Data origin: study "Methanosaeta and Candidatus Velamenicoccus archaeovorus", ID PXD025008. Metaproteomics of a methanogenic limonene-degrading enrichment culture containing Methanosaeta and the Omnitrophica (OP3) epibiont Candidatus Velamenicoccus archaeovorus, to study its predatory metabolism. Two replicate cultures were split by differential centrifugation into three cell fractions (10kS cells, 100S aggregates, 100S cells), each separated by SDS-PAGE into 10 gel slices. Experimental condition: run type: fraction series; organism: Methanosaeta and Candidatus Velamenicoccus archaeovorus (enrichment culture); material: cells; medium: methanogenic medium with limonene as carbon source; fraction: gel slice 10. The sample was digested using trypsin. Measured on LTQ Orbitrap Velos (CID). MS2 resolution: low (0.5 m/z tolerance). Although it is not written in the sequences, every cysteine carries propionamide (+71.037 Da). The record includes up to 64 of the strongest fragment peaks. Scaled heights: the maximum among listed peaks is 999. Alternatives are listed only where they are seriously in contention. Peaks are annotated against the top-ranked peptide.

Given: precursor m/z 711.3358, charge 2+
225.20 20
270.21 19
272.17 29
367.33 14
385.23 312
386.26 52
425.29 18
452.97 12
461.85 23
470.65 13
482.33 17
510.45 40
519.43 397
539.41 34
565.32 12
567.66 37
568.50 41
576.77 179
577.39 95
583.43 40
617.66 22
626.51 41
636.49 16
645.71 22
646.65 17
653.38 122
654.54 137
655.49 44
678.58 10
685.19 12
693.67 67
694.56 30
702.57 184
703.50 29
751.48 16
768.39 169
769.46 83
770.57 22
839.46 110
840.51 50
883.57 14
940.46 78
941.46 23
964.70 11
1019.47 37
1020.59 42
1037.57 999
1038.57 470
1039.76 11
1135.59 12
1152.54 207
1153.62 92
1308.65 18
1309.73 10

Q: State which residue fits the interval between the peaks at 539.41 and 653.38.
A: Between the peaks lies a gap of 113.97, matching asparagine (N), for which the residue mass is 114.04.

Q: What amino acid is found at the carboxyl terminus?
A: That is arginine (R).

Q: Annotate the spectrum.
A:
* 1037.57 = y9
* 1038.57 = y9 M+1
* 519.43 = y9^2+
* 385.23 = b4
* 1152.54 = y10
* 702.57 = prec-H2O^2+
* 576.77 = y10^2+
* 768.39 = y6
* 654.54 = b7
* 653.38 = y5
* 839.46 = y7
* 1153.62 = y10 M+1
* 769.46 = b8
* 940.46 = y8
* 386.26 = b4 M+1
* 840.51 = y7 M+1
* 655.49 = b7 M+1
* 1020.59 = y9-NH3
* 510.45 = y9-H2O^2+
* 583.43 = b6
* 1019.47 = y9-H2O
* 539.41 = y4
* 941.46 = y8 M+1
* 461.85 = y8-H2O^2+
* 770.57 = b8 M+1
* 270.21 = b3
* 425.29 = y3
* 482.33 = b5

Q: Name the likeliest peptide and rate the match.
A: {"IGVDPTADNNSYR": 0.99}

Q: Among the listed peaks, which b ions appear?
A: b3, b4, b5, b6, b7 and b8.

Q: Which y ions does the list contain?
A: y3, y4, y5, y6, y7, y8, y9 and y10.

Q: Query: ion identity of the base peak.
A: Assignment for m/z 1037.57: y9, i.e. the last 9 residues (PTADNNSYR), charge 1+.